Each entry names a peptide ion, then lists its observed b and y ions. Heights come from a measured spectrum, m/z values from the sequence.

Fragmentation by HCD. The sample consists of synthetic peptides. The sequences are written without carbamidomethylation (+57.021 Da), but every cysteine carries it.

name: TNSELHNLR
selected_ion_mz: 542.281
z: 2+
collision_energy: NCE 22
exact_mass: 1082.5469
mzs: [175.119, 216.098, 288.203, 303.130, 402.246, 432.173, 434.735, 491.757, 539.305, 652.389, 682.315, 781.432, 796.358, 868.464]
intensities: [8, 69, 10, 9, 35, 12, 100, 43, 94, 52, 23, 22, 9, 96]
ann: ["y1", "b2", "y2", "b3", "y3", "b4", "y7(2+)", "y8(2+)", "y4", "y5", "b6", "y6", "b7", "y7"]

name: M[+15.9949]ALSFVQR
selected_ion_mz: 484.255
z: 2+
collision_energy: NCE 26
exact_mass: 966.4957
mzs: [175.119, 219.080, 332.164, 402.246, 549.314, 636.346, 749.430, 820.468]
intensities: [16, 52, 52, 22, 34, 100, 67, 15]
ann: ["y1", "b2", "b3", "y3", "y4", "y5", "y6", "y7"]

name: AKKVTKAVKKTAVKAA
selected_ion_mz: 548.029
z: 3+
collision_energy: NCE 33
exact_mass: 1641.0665
mzs: [161.092, 200.139, 289.187, 427.303, 459.293, 528.350, 560.340, 608.393, 657.927, 677.451, 721.974, 741.498, 826.551]
intensities: [33, 39, 21, 20, 18, 22, 22, 26, 67, 89, 100, 31, 30]
ann: ["y2", "b2", "y3", "b4", "y5", "b5", "y6", "y12(2+)", "y13(2+)", "b13(2+)", "y14(2+)", "b14(2+)", "b8"]

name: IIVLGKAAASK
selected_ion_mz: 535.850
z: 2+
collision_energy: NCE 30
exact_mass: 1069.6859
mzs: [147.113, 227.175, 234.145, 305.182, 316.690, 326.244, 373.232, 376.219, 422.766, 439.328, 447.256, 479.308, 496.349, 575.351, 632.373, 745.457, 844.525, 957.609]
intensities: [17, 87, 17, 5, 2, 34, 11, 5, 65, 2, 12, 24, 2, 3, 64, 64, 100, 5]
ann: ["y1", "b2", "y2", "y3", "y7(2+)", "b3", "y8(2+)", "y4", "y9(2+)", "b4", "y5", "y10(2+)", "b5", "y6", "y7", "y8", "y9", "y10"]

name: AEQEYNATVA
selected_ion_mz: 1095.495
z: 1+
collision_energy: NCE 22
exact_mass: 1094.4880
mzs: [329.146, 458.188, 475.251, 621.251, 638.314, 735.294, 806.332, 895.416, 907.379, 1006.448]
intensities: [3, 11, 8, 26, 11, 30, 94, 8, 71, 100]
ann: ["b3", "b4", "y5", "b5", "y6", "b6", "b7", "y8", "b8", "b9"]

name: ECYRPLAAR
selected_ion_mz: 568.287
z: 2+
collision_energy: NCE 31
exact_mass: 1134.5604
mzs: [175.119, 290.081, 423.751, 503.766, 527.330, 609.245, 890.419, 961.456]
intensities: [73, 16, 11, 71, 100, 14, 17, 45]
ann: ["y1", "b2", "y7(2+)", "y8(2+)", "y5", "b4", "b7", "b8"]

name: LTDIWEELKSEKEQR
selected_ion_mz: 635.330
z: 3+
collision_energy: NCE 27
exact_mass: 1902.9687
mzs: [175.119, 215.139, 280.661, 303.178, 330.166, 388.698, 432.220, 443.250, 452.746, 509.288, 560.315, 564.800, 573.809, 629.329, 638.331, 689.358, 731.370, 736.885, 776.390, 787.912, 801.406, 845.426, 895.950, 904.485, 1000.499, 1017.569, 1128.594, 1146.611, 1275.654, 1344.668]
intensities: [1, 22, 1, 6, 18, 2, 2, 4, 2, 3, 3, 1, 6, 20, 18, 1, 65, 1, 7, 19, 1, 100, 51, 2, 1, 1, 1, 1, 1, 1]
ann: ["y1", "b2", "y4(2+)", "y2", "b3", "y6(2+)", "y3", "b4", "y7(2+)", "y8(2+)", "y4", "b9(2+)", "y9(2+)", "b5", "y10(2+)", "y5", "y11(2+)", "b12(2+)", "y6", "y12(2+)", "b13(2+)", "y13(2+)", "y14(2+)", "y7", "b8", "y8", "b9", "y9", "y10", "b11"]